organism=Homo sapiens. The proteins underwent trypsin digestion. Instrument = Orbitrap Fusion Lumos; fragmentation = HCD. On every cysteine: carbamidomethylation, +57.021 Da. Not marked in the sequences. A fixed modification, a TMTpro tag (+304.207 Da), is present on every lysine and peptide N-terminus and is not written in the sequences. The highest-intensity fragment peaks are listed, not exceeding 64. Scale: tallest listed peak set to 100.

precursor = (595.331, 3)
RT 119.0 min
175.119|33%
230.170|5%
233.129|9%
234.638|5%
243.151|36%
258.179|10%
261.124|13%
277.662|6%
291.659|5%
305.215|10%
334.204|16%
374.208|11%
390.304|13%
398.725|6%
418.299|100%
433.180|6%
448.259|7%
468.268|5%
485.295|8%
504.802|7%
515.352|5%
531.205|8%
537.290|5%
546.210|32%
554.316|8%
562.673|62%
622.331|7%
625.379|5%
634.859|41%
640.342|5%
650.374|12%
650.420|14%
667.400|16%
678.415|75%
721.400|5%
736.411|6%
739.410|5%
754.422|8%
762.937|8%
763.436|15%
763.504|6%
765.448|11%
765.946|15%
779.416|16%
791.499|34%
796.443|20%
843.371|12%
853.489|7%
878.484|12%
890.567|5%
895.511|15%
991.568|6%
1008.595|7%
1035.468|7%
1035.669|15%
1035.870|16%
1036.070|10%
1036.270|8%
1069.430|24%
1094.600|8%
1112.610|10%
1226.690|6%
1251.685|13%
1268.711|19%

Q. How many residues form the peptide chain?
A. 12 residues in total.

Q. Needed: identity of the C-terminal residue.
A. Arginine, R.

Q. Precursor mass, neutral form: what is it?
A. Subtract 1.00728 from the m/z and multiply the result by 3: 1782.971 Da.

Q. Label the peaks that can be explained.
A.
175.119 → y1 +R
485.295 → y4 +PGR
243.151 → y4++
418.299 → b1 +L
515.352 → b2 +P
678.415 → b3 +Y
791.499 → b4 +L
890.567 → b5 +V
468.268 → y4-NH3
234.638 → y4-NH3++
554.316 → y5-H3PO4
277.662 → y5-H3PO4++
667.400 → y6-H3PO4
334.204 → y6-H3PO4++
796.443 → y7-H3PO4
398.725 → y7-H3PO4++
895.511 → y8-H3PO4
448.259 → y8-H3PO4++
1008.595 → y9-H3PO4
504.802 → y9-H3PO4++
1268.711 → y11-H3PO4
634.859 → y11-H3PO4++
390.304 → a1
650.420 → a3
763.504 → a4
562.673 → parent-H3PO4+++
233.129 → internal PY-CO
261.124 → internal PY
374.208 → internal PYL
305.215 → intact tag

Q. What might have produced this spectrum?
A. LPYLVELS(ph)PGRR
P(correct): 99%

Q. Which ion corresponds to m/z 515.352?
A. For m/z 515.352, the assignment is b2: the first 2 residues (LP), charge 1+.